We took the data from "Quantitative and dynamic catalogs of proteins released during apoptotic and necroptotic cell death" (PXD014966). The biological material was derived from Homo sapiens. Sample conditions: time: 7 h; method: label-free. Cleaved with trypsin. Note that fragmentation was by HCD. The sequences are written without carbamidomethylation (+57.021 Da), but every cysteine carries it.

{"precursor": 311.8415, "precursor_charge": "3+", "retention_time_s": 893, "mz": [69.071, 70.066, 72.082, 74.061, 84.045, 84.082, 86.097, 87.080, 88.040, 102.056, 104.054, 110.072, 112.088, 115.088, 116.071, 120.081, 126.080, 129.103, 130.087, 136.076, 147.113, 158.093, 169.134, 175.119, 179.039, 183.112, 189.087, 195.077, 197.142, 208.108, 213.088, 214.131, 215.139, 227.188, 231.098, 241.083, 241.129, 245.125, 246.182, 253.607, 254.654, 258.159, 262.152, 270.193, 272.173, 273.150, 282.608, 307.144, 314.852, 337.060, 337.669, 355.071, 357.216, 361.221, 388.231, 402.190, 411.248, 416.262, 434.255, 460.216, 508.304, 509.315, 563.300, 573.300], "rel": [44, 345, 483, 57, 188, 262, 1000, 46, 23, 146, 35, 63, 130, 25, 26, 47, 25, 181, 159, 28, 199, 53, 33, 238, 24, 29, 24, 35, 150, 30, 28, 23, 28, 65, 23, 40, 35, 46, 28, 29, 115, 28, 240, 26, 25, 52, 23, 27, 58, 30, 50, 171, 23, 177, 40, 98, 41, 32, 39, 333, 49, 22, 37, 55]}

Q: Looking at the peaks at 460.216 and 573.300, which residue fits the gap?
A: Between the peaks lies a gap of 113.084, matching leucine or isoleucine (L/I), for which the residue mass is 113.084.

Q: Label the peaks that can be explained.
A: 175.12: y(1), 262.15: y(2), 361.22: y(3), 258.16: b(2), 460.22: b(4), 573.30: b(5), 158.09: y(1)-NH3, 245.13: y(2)-NH3, 241.13: b(2)-NH3, 74.06: a(1), 72.08: imm. V, 86.10: imm. L/I, 88.04: imm. D, 112.09: imm. R-NH3

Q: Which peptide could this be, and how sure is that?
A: TRSDIVSR
Assignment confidence: 99%
Other candidates: none close

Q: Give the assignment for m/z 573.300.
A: For m/z 573.300, the assignment is b(5): the first 5 residues (TRSDI), charge 1+.

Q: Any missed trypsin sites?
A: 1; cleavage was missed after R2.

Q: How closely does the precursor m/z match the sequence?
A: The error is -1.4 ppm, given a calculated m/z of 311.8419.

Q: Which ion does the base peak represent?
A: At m/z 86.097: imm. L/I, corresponding to the immonium ion of leucine or isoleucine.